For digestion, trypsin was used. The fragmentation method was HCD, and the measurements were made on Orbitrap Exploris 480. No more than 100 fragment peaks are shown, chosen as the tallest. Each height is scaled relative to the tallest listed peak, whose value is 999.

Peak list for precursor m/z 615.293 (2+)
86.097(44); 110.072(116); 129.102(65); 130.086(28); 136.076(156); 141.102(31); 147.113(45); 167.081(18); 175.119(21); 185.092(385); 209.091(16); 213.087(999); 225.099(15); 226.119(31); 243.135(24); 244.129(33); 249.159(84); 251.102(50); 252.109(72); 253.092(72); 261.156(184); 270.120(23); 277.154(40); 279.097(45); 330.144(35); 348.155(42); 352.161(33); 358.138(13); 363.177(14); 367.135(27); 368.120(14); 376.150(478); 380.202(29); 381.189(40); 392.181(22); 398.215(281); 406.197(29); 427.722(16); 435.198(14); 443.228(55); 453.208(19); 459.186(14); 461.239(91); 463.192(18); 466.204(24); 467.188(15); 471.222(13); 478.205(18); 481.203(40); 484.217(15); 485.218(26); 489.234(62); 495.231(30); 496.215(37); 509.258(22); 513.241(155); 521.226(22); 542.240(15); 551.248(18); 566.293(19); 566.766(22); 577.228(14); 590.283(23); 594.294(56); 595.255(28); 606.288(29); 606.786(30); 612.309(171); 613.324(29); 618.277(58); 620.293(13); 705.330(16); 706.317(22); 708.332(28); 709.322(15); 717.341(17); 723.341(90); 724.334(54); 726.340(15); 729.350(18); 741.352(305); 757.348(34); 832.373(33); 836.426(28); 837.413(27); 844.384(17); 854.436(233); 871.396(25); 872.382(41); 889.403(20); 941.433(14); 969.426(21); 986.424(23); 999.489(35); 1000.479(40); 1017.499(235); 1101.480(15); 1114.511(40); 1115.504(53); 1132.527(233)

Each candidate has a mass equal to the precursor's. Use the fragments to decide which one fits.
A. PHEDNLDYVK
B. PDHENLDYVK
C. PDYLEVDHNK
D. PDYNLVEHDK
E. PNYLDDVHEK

Candidate C.

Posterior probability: 99%
Ions assigned: 86.097 L/I immonium, 110.072 H immonium, 129.102 y1-H2O, 130.086 y1-NH3, 136.076 Y immonium, 147.113 y1, 185.092 a2, 213.087 b2, 225.099 int. DH-CO, 243.135 int. LE, 244.129 y2-NH3, 249.159 int. YL-CO, 251.102 int. DY-CO, 252.109 int. HN, 253.092 int. DH, 261.156 y2, 277.154 int. YL, 279.097 int. DY, 348.155 a3, 352.161 int. VDH, 358.138 b3-H2O, 367.135 int. DHN, 376.150 b3, 380.202 y3-H2O, 381.189 y3-NH3, 392.181 int. DYL, 398.215 y3, 406.197 int. YLE, 427.722 y7++, 461.239 a4, 466.204 int. VDHN, 471.222 b4-H2O, 481.203 int. EVDH, 485.218 b8++, 489.234 b4, 495.231 y4-H2O, 496.215 y4-NH3, 509.258 y8++, 513.241 y4, 521.226 int. DYLE, 542.240 b9++, 566.766 y9++, 590.283 a5, 594.294 y5-H2O, 606.288 precursor-H2O++, 606.786 precursor-H2O++ isotope, 612.309 y5, 618.277 b5, 717.341 b6, 723.341 y6-H2O, 741.352 y6, 832.373 b7, 836.426 y7-H2O, 837.413 y7-NH3, 854.436 y7, 941.433 a8, 969.426 b8, 999.489 y8-H2O, 1000.479 y8-NH3, 1017.499 y8, 1114.511 y9-H2O, 1115.504 y9-NH3, 1132.527 y9